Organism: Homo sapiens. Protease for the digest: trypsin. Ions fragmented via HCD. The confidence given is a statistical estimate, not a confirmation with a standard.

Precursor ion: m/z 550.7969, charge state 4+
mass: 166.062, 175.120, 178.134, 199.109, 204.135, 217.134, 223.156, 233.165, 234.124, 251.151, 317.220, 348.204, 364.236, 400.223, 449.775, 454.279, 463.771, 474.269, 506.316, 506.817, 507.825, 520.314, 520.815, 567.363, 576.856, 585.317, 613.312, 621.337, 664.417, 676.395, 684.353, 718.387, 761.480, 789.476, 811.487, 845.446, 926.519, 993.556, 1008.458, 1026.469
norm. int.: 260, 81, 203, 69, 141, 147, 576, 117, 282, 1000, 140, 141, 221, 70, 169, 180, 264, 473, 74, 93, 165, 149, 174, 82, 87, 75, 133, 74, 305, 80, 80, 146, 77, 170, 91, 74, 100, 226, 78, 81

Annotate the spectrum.
204.14 = y2 +GK, 317.22 = y3 +L, 454.28 = y4 +H, 567.36 = y5 +L, 664.42 = y6 +P, 811.49 = y7 +F, 926.52 = y8 +D, 845.45 = y16++, 251.15 = b2 +LH, 364.24 = b3 +I, 223.16 = a2, 348.20 = internal PLH

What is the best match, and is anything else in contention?
* LHIFSGAHGPEKDFPLHLGK (confidence 99%)

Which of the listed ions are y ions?
y2, y3, y4, y5, y6, y7, y8 and y16.

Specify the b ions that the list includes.
b2 and b3.

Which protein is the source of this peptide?
Mediator of DNA damage checkpoint protein 1 (MDC1, Q14676), residues 34 to 53.

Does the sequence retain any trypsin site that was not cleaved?
Count: 1. Location: after K12.